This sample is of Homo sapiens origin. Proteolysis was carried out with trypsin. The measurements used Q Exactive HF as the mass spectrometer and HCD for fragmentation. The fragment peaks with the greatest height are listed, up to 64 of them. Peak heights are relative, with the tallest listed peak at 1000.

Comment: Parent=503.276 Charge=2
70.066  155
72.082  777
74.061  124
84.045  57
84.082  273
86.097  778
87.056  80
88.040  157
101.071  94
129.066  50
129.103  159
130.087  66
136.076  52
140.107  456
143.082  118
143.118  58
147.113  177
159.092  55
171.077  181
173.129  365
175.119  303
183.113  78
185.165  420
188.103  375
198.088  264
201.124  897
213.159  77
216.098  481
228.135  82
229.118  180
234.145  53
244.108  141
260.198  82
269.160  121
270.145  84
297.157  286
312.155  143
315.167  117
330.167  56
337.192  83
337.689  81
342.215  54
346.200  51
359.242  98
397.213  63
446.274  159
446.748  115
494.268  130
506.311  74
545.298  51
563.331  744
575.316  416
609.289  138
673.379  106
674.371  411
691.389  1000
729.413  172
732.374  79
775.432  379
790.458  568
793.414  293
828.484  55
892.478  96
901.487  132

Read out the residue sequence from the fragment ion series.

In neutral form, the 2+ precursor at m/z 503.276 has a mass of 1004.537 Da.

y series, C-terminal end first, starting from the mass of water plus a proton (19.018):
y1 175.119: +156.101 = R
y 359.242: +184.123 = maybe A + L/I; order not shown
y 506.311: +147.069 = F
y 563.331: +57.020 = G
y 691.389: +128.058 = Q
y 790.458: +99.069 = V
Last y ion to MH+: 215.09 = maybe N + T, or Q + S; order not shown

b ladder from the N-terminus, baseline proton = 1.007:
b2 216.098: +215.091 = maybe N + T, or Q + S; order not shown
b3 315.167: +99.069 = V

Putting the steps together: (215.091 Da)VQGF(184.123 Da)R. This is not a full sequence.

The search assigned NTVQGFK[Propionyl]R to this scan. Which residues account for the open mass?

215.091 = NT (calculated 215.091)
184.123 = K[Propionyl] (calculated 184.121)
The peptide's calculated mass is 1004.540 Da.

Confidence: high
Fragment assignments: 72.082 (imm V), 74.061 (imm T), 84.045 (imm Q-NH3), 87.056 (a1), 101.071 (imm Q), 173.129 (internal TV-CO), 175.119 (y1), 183.113 (internal TV-H2O), 188.103 (a2), 198.088 (b2-H2O), 201.124 (internal TV), 216.098 (b2), 228.135 (internal VQ), 297.157 (b3-H2O), 315.167 (b3), 337.689 (y5-NH3²⁺), 342.215 (y2-NH3), 346.200 (y5²⁺), 359.242 (y2), 494.268 (prec-H2O²⁺), 506.311 (y3), 563.331 (y4), 674.371 (y5-NH3), 691.389 (y5), 790.458 (y6)